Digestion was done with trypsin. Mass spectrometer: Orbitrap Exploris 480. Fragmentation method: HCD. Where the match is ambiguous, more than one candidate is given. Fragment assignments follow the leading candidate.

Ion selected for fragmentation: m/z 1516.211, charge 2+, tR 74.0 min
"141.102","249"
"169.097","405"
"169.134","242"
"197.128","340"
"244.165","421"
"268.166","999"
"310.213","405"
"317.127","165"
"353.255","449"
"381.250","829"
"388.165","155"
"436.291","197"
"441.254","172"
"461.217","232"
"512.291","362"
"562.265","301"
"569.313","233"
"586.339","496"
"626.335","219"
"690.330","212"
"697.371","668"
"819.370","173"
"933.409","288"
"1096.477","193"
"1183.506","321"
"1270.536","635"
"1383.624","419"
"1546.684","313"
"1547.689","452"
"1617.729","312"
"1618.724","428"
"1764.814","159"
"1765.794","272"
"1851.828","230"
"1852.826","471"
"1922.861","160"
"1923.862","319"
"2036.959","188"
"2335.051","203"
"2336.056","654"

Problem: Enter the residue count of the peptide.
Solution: 28 residues long.

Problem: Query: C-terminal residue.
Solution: Lysine, symbol K.

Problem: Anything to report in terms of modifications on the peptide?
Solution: Modified: yes (carbamidomethylation on C26).

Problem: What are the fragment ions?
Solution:
244.17  y2
461.22  y4
562.27  y5
690.33  y6
819.37  y7
933.41  y8
1096.48  y9
1183.51  y10
1270.54  y11
1383.62  y12
1546.68  y13
1617.73  y14
1851.83  y16
1922.86  y17
2335.05  y21
169.10  b2
268.17  b3
381.25  b4
512.29  b5
569.31  b6
697.37  b7
141.10  a2
353.26  a4
169.13  int(PV-CO)
197.13  int(PV)
310.21  int(PVI)
317.13  int(MGQ)
441.25  int(PVIM)
626.34  int(PVIMGQ)
1547.69  y13 M+1
1618.72  y14 M+1
1852.83  y16 M+1
1923.86  y17 M+1

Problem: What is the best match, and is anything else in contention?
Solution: APVIMGQPSDLASFAYLSSYNEQTGC(+57.02)PK
Assignment confidence: almost certain, 99%
Lower-ranked matches: none in contention